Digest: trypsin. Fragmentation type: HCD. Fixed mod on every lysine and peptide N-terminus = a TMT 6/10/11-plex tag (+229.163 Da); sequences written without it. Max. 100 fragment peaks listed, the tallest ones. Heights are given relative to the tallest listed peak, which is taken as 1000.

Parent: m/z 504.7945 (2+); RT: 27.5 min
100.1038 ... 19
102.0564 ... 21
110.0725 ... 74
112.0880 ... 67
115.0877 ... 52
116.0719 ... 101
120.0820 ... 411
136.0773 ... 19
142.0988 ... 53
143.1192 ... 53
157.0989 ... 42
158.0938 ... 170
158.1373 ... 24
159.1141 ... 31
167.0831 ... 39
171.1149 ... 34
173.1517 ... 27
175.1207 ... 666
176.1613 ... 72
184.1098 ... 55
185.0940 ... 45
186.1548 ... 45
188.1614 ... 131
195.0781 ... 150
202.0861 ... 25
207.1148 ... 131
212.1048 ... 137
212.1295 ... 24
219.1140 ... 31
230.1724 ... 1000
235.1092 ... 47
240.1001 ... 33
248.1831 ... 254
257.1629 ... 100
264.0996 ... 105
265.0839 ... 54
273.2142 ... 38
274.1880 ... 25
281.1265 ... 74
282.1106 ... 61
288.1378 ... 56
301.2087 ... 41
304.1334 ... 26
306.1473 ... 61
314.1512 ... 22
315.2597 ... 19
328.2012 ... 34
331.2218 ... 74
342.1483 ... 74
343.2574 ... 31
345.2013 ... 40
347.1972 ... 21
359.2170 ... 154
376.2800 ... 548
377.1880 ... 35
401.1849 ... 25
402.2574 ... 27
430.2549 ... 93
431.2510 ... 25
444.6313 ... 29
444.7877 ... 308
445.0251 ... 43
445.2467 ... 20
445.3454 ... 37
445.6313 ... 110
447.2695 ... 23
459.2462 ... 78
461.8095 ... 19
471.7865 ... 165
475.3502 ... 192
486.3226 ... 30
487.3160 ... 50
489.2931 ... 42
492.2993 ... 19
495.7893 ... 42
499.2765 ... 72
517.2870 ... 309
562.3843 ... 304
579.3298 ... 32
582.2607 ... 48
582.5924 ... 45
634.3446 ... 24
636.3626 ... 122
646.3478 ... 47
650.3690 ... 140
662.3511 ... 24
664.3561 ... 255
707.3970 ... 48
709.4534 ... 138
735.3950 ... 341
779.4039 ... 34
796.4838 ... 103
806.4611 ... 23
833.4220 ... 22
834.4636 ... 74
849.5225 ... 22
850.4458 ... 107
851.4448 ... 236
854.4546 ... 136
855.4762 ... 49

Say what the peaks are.
175.1207 → y1 +R
274.1880 → y2 +V
492.2993 → y4 +FA
579.3298 → y5 +S
650.3690 → y6 +A
359.2170 → b1 +E
430.2549 → b2 +A
517.2870 → b3 +S
664.3561 → b4 +F
735.3950 → b5 +A
834.4636 → b6 +V
158.0938 → y1-NH3
257.1629 → y2-NH3
328.2012 → y3-NH3
499.2765 → b3-H2O
646.3478 → b4-H2O
331.2218 → a1
402.2574 → a2
489.2931 → a3
636.3626 → a4
707.3970 → a5
495.7893 → parent-H2O^2
288.1378 → internal ASF-H2O
306.1473 → internal ASF
377.1880 → internal ASFA
102.0564 → E immonium
112.0880 → R-NH3 immonium
120.0820 → F immonium
230.1724 → cleaved tag

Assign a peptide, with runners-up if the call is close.
EASFAVR
Assignment confidence: near certain

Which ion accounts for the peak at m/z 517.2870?
The signal at m/z 517.2870 is annotated b3: the first 3 residues (EAS), charge 1+.

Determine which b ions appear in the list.
b1, b2, b3, b4, b5 and b6.

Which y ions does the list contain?
y1, y2, y4, y5 and y6.

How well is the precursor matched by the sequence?
We calculate m/z 504.7874, so the error is +14.0 ppm.